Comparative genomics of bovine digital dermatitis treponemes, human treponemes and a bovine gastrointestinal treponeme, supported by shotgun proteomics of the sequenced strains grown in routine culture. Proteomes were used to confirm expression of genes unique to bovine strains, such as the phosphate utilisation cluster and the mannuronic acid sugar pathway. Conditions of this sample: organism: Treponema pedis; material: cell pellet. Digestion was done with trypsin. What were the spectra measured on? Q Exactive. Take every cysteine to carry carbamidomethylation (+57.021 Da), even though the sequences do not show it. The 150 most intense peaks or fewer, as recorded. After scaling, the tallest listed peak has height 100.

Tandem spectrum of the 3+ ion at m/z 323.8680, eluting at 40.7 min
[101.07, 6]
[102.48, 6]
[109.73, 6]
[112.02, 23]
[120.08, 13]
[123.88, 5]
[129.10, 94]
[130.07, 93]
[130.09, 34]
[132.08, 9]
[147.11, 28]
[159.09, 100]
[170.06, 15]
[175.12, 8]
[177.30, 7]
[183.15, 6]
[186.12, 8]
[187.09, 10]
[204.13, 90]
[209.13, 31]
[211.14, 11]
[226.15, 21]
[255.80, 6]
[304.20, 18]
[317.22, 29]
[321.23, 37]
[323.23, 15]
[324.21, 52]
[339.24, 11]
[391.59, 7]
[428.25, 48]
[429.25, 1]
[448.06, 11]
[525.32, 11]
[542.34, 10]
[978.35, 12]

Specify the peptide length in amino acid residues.
Length: 8 residues.

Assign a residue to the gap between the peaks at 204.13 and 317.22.
The interval measures 113.09 and matches leucine or isoleucine (L/I), residue mass 113.08.

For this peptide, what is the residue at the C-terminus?
Lysine, K.

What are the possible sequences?
KPLWQLGK [99%]

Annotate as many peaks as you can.
- y1, 147.11
- y2, 204.13
- y3, 317.22
- b2, 226.15
- b3, 339.24
- b4, 525.32
- y1-H2O, 129.10
- y1-NH3, 130.09
- y2-H2O, 186.12
- y4-NH3, 428.25
- b2-NH3, 209.13
- b3-H2O, 321.23
- internal PL-CO, 183.15
- internal PL, 211.14
- imm. Q, 101.07
- imm. W, 159.09
- y4-NH3 isotope, 429.25

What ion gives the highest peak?
The peak at m/z 159.09 is imm. W: the immonium ion of tryptophan.

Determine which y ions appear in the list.
y1, y2 and y3.